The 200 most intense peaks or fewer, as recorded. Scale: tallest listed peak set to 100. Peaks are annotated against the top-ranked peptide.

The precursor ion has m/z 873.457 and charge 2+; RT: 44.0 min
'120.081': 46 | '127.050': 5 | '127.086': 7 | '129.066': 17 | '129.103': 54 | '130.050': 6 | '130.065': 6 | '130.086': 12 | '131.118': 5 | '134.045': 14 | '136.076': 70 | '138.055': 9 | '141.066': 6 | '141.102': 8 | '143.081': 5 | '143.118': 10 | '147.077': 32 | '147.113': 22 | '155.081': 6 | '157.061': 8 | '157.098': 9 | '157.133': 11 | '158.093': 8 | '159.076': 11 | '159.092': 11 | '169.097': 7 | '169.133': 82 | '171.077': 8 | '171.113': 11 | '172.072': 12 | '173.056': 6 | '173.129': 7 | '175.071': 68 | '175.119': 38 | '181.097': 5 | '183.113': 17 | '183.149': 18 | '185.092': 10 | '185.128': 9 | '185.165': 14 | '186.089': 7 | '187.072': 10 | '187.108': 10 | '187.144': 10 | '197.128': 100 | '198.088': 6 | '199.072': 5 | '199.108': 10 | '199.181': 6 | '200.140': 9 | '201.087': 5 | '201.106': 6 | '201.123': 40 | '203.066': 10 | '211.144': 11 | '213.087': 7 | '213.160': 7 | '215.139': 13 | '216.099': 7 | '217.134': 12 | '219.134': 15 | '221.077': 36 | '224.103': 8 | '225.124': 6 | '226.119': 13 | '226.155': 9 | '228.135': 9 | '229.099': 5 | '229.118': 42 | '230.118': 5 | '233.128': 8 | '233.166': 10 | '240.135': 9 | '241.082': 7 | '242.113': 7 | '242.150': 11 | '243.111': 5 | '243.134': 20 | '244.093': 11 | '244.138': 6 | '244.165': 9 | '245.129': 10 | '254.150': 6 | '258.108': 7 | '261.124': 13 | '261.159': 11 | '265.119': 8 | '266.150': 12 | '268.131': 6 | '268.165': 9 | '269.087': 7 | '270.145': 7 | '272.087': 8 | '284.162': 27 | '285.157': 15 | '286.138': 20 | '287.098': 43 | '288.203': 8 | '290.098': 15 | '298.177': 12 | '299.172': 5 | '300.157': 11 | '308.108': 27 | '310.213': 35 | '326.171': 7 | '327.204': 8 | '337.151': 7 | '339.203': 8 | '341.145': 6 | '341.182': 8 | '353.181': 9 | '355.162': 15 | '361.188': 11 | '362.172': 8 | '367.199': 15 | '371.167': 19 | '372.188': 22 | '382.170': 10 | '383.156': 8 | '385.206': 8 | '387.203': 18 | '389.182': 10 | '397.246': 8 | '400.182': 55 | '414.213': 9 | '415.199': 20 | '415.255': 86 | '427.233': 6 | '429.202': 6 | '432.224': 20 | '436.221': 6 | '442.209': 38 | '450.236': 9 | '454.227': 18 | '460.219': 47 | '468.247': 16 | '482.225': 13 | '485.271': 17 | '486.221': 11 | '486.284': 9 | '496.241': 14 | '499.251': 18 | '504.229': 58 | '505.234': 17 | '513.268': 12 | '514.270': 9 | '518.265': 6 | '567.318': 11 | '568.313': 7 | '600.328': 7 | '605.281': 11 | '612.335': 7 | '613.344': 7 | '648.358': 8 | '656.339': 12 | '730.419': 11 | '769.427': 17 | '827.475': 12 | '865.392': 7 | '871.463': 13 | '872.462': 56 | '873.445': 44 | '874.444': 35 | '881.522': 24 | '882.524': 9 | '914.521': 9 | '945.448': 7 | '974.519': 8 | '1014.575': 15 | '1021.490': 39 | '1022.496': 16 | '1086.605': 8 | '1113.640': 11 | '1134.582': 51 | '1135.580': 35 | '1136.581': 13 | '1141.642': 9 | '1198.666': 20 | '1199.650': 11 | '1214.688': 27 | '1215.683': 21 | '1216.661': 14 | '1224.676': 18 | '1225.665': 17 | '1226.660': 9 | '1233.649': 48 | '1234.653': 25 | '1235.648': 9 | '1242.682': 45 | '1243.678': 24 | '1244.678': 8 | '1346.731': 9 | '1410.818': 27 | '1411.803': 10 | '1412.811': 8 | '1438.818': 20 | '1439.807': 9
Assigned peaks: 136.08 immonium Y | 504.23 y5 | 400.18 b4 | 1134.58 y10 | 1233.65 y11 | 1242.68 b11 | 287.10 internal DGN | 229.12 b2 | 201.12 a2 | 1021.49 y9 | 221.08 y2 | 1135.58 y10 isotope | 308.11 y3 | 1410.82 a13 | 284.16 internal PVS | 1214.69 a11 | 1234.65 y11 isotope | 881.52 b8 | 1243.68 b11 isotope | 372.19 a4 | 1215.68 a11 isotope | 1438.82 b13 | 286.14 b3 | 1224.68 b11-H2O | 485.27 a5 | 505.23 y5 isotope | 1022.50 y9 isotope | 285.16 internal GNL | 290.10 y3-H2O | 496.24 b5-NH3 | 134.05 y1 | 1136.58 y10 2nd isotope | 298.18 internal TPV | 513.27 b5 | 266.15 internal PVS-H2O | 486.22 y5-H2O | 1113.64 a10 | 605.28 y6 | 203.07 y2-H2O | 382.17 b4-H2O | 1346.73 y12 | 1235.65 y11 2nd isotope | 1141.64 b10 | 882.52 b8 isotope | 362.17 internal PYT | 385.21 internal TPVS | 1244.68 b11 2nd isotope | 327.20 internal NLV | 383.16 b4-NH3 | 865.39 y8 | 612.34 b6 | 268.13 b3-H2O
Ranking:
* IDGNLVIRPYTPVSSD - 99%
Calculated monoisotopic mass: 1744.8996 Da; Intensity explained: 36%; Backbone bonds with an ion: 12 of 15; Cleavage: one end was not made by the enzyme; Stretches of unproven order: I1-D2, P9-Y10, P12-V13

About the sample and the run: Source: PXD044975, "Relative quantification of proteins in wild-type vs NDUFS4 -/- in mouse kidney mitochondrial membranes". This sample is of Mus musculus origin. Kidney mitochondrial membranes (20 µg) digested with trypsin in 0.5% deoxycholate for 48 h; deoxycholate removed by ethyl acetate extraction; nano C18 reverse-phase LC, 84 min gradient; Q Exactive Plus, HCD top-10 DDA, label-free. Conditions of this sample: material: kidney mitochondrial membranes; genotype: wild type; health: healthy; time: age 4-5 weeks. The sample was digested using trypsin. Peptides were fragmented with HCD.